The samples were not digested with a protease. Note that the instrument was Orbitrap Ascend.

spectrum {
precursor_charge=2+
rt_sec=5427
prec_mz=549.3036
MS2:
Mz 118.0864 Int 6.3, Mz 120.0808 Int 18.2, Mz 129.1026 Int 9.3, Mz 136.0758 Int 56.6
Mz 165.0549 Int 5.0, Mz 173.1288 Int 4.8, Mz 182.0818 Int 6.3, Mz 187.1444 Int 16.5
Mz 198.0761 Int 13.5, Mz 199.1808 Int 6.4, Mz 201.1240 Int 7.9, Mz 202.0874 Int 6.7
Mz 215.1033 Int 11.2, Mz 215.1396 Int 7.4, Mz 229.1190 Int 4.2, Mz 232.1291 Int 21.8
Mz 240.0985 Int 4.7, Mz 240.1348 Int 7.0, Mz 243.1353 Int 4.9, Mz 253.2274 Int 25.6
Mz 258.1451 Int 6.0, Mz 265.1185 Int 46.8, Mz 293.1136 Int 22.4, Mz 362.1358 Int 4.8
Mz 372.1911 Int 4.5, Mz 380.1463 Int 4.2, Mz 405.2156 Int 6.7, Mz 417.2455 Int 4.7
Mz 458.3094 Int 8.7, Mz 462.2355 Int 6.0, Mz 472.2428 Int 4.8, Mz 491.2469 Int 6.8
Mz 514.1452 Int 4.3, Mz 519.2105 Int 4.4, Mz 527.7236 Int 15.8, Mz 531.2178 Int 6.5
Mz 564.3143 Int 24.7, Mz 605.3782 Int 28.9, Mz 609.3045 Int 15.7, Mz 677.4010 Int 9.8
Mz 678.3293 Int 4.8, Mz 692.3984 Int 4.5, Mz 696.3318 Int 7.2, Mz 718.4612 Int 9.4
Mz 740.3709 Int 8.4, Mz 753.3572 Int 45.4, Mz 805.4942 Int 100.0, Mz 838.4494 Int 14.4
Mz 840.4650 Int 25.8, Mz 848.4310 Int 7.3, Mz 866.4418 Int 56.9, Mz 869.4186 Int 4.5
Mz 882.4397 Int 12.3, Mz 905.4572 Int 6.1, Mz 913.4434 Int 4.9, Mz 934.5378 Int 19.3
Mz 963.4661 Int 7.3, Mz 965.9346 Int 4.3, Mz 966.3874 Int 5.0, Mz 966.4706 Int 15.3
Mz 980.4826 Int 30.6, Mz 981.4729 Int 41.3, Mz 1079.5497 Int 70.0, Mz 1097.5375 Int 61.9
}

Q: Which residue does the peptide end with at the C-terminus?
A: Residue: valine (V).

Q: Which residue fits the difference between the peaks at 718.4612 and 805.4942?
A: Observed difference: 87.0330. Matching residue: serine (S). Residue mass: 87.0320.

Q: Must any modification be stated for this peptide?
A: No modification to report.

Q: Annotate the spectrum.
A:
y1 118.0864
y4 458.3094
y5 605.3782
y6 718.4612
y7 805.4942
y8 934.5378
b2 293.1136
b3 380.1463
b3-H2O 362.1358
a2 265.1185
imm. F 120.0808
imm. Y 136.0758

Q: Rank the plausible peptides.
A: YESLFIRAV
Probability: 99%
Likely also present: KEFGFSGLNV, 2+, precursor 549.29. Ions: y2 232.1291, b2 258.1451, b3 405.2156, b4 462.2355, b5 609.3045, b6 696.3318, b7 753.3572, b8 866.4418, b9 980.4826